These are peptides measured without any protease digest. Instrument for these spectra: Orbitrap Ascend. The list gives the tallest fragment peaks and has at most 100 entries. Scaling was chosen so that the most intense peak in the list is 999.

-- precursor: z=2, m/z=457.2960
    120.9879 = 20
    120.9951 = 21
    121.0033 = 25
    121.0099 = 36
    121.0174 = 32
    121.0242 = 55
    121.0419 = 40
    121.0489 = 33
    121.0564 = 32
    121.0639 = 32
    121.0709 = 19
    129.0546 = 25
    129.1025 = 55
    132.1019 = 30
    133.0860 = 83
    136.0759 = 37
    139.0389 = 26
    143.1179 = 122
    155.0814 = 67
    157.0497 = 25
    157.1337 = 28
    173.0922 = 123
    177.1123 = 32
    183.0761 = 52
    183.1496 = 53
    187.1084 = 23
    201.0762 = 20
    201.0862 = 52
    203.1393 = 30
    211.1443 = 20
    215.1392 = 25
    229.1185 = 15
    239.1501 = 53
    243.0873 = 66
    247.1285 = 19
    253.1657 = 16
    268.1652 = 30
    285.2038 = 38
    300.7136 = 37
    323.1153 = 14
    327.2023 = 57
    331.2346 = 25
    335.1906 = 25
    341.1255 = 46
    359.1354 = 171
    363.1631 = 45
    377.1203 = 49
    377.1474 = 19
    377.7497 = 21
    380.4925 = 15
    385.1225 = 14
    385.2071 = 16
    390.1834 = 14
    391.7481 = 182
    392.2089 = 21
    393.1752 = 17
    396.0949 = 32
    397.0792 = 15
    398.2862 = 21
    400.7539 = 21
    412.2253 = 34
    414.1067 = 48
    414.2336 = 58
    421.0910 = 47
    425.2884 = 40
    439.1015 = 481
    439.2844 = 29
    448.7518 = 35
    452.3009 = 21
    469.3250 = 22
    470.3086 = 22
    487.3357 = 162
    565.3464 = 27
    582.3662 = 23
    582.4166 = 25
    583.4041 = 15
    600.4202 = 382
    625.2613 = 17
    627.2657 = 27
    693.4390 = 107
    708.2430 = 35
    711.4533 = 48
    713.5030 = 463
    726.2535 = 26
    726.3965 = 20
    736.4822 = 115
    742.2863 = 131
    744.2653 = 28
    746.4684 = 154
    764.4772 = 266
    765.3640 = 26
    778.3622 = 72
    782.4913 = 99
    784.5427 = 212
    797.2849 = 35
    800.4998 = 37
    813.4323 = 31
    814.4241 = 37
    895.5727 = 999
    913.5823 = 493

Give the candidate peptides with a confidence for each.
EAIIRKAL - 99%

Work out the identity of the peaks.
132.1019: y1; 173.0922: a2; 183.0761: b2-H2O; 201.0862: b2; 203.1393: y2; 300.7136: y5++; 331.2346: y3; 391.7481: b7++; 398.2862: internal IRK; 469.3250: y4-H2O; 470.3086: y4-NH3; 487.3357: y4; 565.3464: b5-H2O; 600.4202: y5; 693.4390: b6-H2O; 711.4533: b6; 713.5030: y6; 764.4772: b7-H2O; 782.4913: b7; 784.5427: y7; 913.5823: parent

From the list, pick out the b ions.
b2, b6 and b7.

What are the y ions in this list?
y1, y2, y3, y4, y5, y6 and y7.

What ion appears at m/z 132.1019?
The identity of the m/z 132.1019 peak is y1: the last residue (L), charge 1+.